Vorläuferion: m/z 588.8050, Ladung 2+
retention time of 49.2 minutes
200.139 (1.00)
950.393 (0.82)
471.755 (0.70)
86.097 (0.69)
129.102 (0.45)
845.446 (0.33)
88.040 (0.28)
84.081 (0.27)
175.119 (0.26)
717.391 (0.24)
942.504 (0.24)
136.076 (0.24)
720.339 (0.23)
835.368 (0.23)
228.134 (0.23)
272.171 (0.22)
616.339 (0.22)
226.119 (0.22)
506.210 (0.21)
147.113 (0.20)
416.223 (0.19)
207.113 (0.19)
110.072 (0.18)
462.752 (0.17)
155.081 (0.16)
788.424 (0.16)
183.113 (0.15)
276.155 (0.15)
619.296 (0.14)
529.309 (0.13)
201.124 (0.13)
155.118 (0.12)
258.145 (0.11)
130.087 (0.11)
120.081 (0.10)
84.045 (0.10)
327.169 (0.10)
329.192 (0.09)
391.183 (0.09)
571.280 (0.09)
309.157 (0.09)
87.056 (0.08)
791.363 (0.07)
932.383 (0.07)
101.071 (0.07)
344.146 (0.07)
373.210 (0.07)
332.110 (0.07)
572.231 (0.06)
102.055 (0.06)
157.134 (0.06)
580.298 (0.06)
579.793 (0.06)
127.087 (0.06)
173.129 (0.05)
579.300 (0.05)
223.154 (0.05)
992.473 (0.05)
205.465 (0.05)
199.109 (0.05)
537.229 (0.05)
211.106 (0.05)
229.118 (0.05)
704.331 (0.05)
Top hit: YAPGATSISPGR
How sure: 99%
Elemental formula: C51H81N15O17
Precursor mass error: +1.7 ppm
Intensity explained: 38%
Bond coverage: 9 of 11
Protein match: Sacsin (SACS, Q9NZJ4)
Position in protein: 2654-2665
Taxon: Homo sapiens
Measured neutral mass: 1175.595 Da
Ion assignments: 86.10 [immonium L/I], 136.08 [immonium Y], 175.12 [y(1)], 207.11 [a(2)], 226.12 [APG internal], 327.17 [PGAT internal], 329.19 [y(3)], 373.21 [ATSI internal], 416.22 [y(4)], 462.75 [y(10)-H2O(2+)], 471.76 [y(10)(2+)], 529.31 [y(5)], 579.79 [precursor-H2O(2+)], 580.30 [precursor-NH3(2+)], 616.34 [y(6)], 717.39 [y(7)], 788.42 [y(8)], 845.45 [y(9)], 942.50 [y(10)]

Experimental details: This sample is of Homo sapiens origin. Enzyme: trypsin. Fragmentation was carried out by HCD, with Q Exactive HF as the instrument.